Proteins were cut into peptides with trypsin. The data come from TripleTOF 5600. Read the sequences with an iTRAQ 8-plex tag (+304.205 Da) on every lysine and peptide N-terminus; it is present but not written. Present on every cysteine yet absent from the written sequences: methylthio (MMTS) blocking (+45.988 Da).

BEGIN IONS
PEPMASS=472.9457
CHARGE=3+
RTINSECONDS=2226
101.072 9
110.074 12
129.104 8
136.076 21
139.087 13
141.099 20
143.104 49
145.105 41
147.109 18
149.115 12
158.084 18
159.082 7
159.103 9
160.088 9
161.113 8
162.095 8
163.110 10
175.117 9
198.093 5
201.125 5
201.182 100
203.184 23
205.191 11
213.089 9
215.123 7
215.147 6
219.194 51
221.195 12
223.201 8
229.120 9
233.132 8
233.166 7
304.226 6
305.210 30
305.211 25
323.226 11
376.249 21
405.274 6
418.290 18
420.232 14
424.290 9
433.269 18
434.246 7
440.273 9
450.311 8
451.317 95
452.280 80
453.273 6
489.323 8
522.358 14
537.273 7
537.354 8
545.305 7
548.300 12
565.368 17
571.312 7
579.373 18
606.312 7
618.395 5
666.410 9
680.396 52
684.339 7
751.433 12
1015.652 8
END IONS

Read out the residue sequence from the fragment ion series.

Precursor: m/z 472.9457; charge: 3+; neutral mass: 1415.815 Da.

With water plus a proton (19.018) as the starting point, the y ladder from the C-terminus reads:
y1 451.317: +432.299 = K(+304.21)
y2 522.358: +71.041 = A
y3 579.373: +57.015 = G
y4 666.410: +87.037 = S
Final y -> MH+: 750.41 = a stretch of undetermined residues

Reading from the N-terminal end, the b series starts at a proton (1.007):
b1 452.280: +451.273 = F with the terminal +304.21
b2 565.368: +113.088 = L/I
b3 680.396: +115.028 = D
b4 751.433: +71.037 = A

So the match is FLDASGAK, and its mass works out to 1415.823 Da. Caveat: nothing in these steps tells L from I.

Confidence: confident
Labelled peaks:
451.317 y1
522.358 y2
579.373 y3
666.410 y4
452.280 b1
565.368 b2
680.396 b3
751.433 b4
424.290 a1
305.211 whole tag